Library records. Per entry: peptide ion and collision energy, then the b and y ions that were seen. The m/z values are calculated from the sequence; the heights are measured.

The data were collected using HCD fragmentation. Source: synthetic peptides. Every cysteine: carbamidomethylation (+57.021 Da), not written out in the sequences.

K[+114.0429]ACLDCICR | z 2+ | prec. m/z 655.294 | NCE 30
175.119 110 y1+
314.182 170 b2+
335.150 120 y2+
448.234 50 y3+
474.213 120 b3+
498.707 20 y7++
534.225 20 y8++
587.297 40 b4+
608.264 230 y4+
702.324 30 b5+
723.291 310 y5+
836.375 280 y6+
975.439 20 b7+
996.406 999 y7+
1067.443 440 y8+

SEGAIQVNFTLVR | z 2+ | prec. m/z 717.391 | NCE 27
175.119 206 y1+
217.082 176 b2+
274.103 220 b3+
345.140 441 b4+
488.319 147 y4+
586.283 103 b6+
635.388 162 y5+
685.352 147 b7+
749.430 558 y6+
848.499 426 y7+
976.557 999 y8+
1089.641 411 y9+
1217.700 191 y11+

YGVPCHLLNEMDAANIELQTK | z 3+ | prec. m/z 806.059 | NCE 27
147.113 109 y1+
221.092 717 b2+
248.160 239 y2+
320.160 369 b3+
366.219 22 y6++
376.219 195 y3+
423.240 43 y7++
458.759 22 y8++
489.303 304 y4+
527.761 87 b9++
592.282 456 b10++
618.346 760 y5+
657.802 65 b11++
714.303 65 b6+
715.316 521 b12++
731.430 456 y6+
750.834 239 b13++
786.353 152 b14++
827.387 87 b7+
843.374 130 b15++
845.473 999 y7+
899.916 130 b16++
916.510 695 y8+
920.467 65 y16++
940.471 239 b8+
987.547 434 y9+
1000.482 22 y17++
1049.009 717 y18++
1054.514 152 b9+
1098.543 43 y19++
1102.574 695 y10+
1127.054 43 y20++
1183.556 282 b10+
1233.614 174 y11+
1314.597 87 b11+
1362.657 43 y12+
1429.624 65 b12+
1476.700 65 y13+
1500.661 43 b13+
1571.698 43 b14+
1589.784 22 y14+
1685.741 22 b15+

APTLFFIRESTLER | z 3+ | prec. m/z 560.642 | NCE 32
169.097 80 b2+
175.119 70 y1+
270.145 40 b3+
445.738 20 y7++
502.280 40 y8++
575.814 190 y9++
605.325 20 y5+
649.349 589 y10++
705.891 539 y11++
756.414 999 y12++
804.941 160 y13++

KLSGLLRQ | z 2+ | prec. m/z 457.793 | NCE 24
147.076 78 y1+
242.186 233 b2+
303.178 33 y2+
329.218 44 b3+
384.758 89 b7++
416.262 78 y3+
499.324 33 b5+
529.346 33 y4+
586.367 133 y5+
612.408 22 b6+
673.399 999 y6+
768.509 33 b7+
786.483 544 y7+

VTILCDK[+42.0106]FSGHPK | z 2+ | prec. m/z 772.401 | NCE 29
147.113 60 y1+
201.123 280 b2+
244.166 400 y2+
314.207 170 b3+
381.224 50 y3+
427.292 100 b4+
438.246 100 y4+
525.278 180 y5+
559.258 290 y9++
615.800 450 y10++
672.346 519 y6+
722.866 200 y12++
842.452 210 y7+
872.455 20 b7+
957.479 410 y8+
1019.523 10 b8+
1117.510 999 y9+
1230.594 619 y10+
1300.635 110 b11+
1343.678 200 y11+
1444.725 10 y12+

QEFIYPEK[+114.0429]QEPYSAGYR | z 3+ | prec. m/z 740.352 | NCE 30
175.119 100 y1+
258.108 190 b2+
395.204 80 y3+
405.177 150 b3+
407.198 140 y7++
466.241 70 y4+
518.261 60 b4+
553.273 220 y5+
656.818 50 y10++
681.324 50 b5+
716.336 150 y6+
752.359 30 b11++
769.865 749 y12++
813.389 999 y7+
851.397 370 y13++
942.432 210 y8+
1070.490 200 y9+
1312.628 60 y10+
1538.723 40 y12+

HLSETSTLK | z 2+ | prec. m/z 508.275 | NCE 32
147.113 500 y1+
251.150 829 b2+
260.197 170 y2+
361.245 60 y3+
467.225 30 b4+
549.324 130 y5+
568.273 90 b5+
655.305 120 b6+
678.367 50 y6+
756.352 240 b7+
765.399 999 y7+
869.436 50 b8+
878.483 719 y8+

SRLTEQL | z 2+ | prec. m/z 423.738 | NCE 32
132.102 380 y1+
244.140 230 b2+
260.160 30 y2+
294.161 30 b5++
357.224 110 b3+
458.272 400 b4+
587.315 999 b5+
715.373 460 b6+

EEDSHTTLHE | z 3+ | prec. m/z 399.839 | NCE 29
148.060 300 y1+
285.119 999 y2+
369.182 519 y6++
398.203 130 y3+
412.698 440 y7++
470.212 689 y8++
499.251 220 y4+
525.728 549 b9++
534.733 80 y9++
600.299 609 y5+
737.358 80 y6+

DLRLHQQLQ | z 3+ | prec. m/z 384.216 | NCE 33
147.076 420 y1+
229.118 30 b2+
260.160 30 y2+
318.185 140 b5++
382.214 999 b6++
383.714 20 y6++
385.219 130 b3+
446.243 939 b7++
498.303 70 b4+
502.785 50 b8++
635.362 579 b5+
763.421 290 b6+
891.480 40 b7+